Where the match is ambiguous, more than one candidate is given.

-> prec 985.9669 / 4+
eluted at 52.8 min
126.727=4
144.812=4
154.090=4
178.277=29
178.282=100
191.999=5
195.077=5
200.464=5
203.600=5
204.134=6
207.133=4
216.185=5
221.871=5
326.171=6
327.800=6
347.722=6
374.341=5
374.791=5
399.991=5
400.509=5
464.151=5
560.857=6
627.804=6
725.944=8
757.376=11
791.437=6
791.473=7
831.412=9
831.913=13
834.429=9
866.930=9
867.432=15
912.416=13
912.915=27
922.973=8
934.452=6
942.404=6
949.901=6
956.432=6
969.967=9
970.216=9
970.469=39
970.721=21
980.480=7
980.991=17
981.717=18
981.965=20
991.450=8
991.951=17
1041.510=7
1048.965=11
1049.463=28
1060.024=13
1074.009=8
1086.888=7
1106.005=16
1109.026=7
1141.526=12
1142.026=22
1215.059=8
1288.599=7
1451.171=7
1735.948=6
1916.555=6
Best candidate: GAQTASHM(ox)IKPDLFFALDASPANDM(ox)SGDKNEFGQLGK, probability 0.60; something unlisted, probability 0.40
Peak identities:
m/z 204.13: y2
m/z 757.38: b14^2
m/z 912.42: y17^2
m/z 912.92: y17^2 isotope
m/z 922.97: b17^2
m/z 969.97: prec-CH4SO^4
m/z 970.22: prec-CH4SO^4 isotope
m/z 980.48: b18^2
m/z 980.99: b18^2 isotope
m/z 981.72: prec-NH3^4
m/z 981.97: prec-NH3^4 isotope
m/z 991.45: y19^2
m/z 991.95: y19^2 isotope
m/z 1041.51: b10
m/z 1048.97: y20^2

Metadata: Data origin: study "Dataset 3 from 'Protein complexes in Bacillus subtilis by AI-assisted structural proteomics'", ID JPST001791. The sample derives from Bacillus subtilis subsp. subtilis str. 168. Enzymatic digestion was performed using trypsin. What were the spectra measured on? Orbitrap Fusion Lumos.